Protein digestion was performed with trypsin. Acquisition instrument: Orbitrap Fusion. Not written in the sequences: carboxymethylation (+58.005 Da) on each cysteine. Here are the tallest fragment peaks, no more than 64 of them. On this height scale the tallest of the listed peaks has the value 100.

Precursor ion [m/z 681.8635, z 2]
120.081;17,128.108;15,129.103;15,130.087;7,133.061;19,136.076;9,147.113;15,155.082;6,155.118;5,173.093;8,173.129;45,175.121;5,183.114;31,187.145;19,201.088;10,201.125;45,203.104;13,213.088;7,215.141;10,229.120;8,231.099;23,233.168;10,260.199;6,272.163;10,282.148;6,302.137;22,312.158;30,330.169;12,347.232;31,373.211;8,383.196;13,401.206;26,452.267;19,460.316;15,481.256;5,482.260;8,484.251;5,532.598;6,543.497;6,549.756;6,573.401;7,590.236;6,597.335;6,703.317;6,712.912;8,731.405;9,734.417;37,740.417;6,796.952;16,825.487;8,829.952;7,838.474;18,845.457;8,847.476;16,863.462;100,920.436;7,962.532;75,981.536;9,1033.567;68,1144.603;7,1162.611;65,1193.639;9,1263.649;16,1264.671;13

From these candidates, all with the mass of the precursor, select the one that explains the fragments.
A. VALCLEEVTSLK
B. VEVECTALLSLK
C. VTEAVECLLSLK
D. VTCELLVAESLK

The answer is C.

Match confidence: confident
Assigned peaks: y1-H2O+ (129.103); y1-NH3+ (130.087); y1+ (147.113); int. EA-CO (173.093); a2+ (173.129); b2-H2O+ (183.114); int. EA (201.088); b2+ (201.125); int. TE-CO (203.104); int. TE-H2O (213.088); int. VE (229.120); int. TE (231.099); y2+ (260.199); int. TEA (302.137); b3-H2O+ (312.158); b3+ (330.169); y3+ (347.232); a4+ (373.211); b4-H2O+ (383.196); b4+ (401.206); y4+ (460.316); b5-H2O+ (482.260); y5+ (573.401); y6+ (734.417); y7-H2O+ (845.457); y7+ (863.462); y8+ (962.532); y9+ (1033.567); y10-H2O+ (1144.603); y10+ (1162.611); y11+ (1263.649)